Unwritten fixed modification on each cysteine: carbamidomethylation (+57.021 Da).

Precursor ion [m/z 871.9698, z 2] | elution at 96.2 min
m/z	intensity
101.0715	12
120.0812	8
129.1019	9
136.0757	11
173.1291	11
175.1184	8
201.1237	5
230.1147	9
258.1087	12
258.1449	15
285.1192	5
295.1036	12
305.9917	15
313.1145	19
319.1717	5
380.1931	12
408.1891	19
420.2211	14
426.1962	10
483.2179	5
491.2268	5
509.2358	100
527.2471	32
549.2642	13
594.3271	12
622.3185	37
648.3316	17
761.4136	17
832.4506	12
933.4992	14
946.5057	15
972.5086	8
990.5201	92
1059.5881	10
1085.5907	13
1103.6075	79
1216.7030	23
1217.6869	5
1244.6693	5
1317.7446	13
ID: (-17.03)-QGGSLTILGTALVETGSR, almost certain
Monoisotopic mass: 1741.9210 Da; Mass error: +2.3 ppm; Matched intensity: 83%; Cleavages seen: 13 of 17; Protein match: Transcription termination factor Rho (rho, Q180Y6); Location: 419-436; Protein's organism: Clostridioides difficile; Neutral mass: 1741.925 Da; Residues whose order the peaks leave open: Q1-S4, G16-S17
Fragment matches: 175.12 y1 | 319.17 y3 | 420.22 y4 | 549.26 y5 | 648.33 y6 | 761.41 y7 | 832.45 y8 | 933.50 y9 | 990.52 y10 | 1103.61 y11 | 1216.70 y12 | 1317.74 y13 | 313.11 b4 | 426.20 b5 | 527.25 b6 | 972.51 y10-H2O | 1085.59 y11-H2O | 295.10 b4-H2O | 408.19 b5-H2O | 509.24 b6-H2O | 622.32 b7-H2O | 285.12 a4 | 173.13 internal-SL-CO | 201.12 internal-SL | 230.11 internal-GTA | 258.14 internal-GSL | 101.07 Imm-Q

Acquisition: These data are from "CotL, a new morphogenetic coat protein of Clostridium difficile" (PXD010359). Source species: Clostridioides difficile 630. Sample details: strain: 630; material: spores; extract: total spore proteins, urea 8 M. Peptides were generated by digestion with trypsin. Precursors were fragmented using HCD; instrument: Q Exactive HF.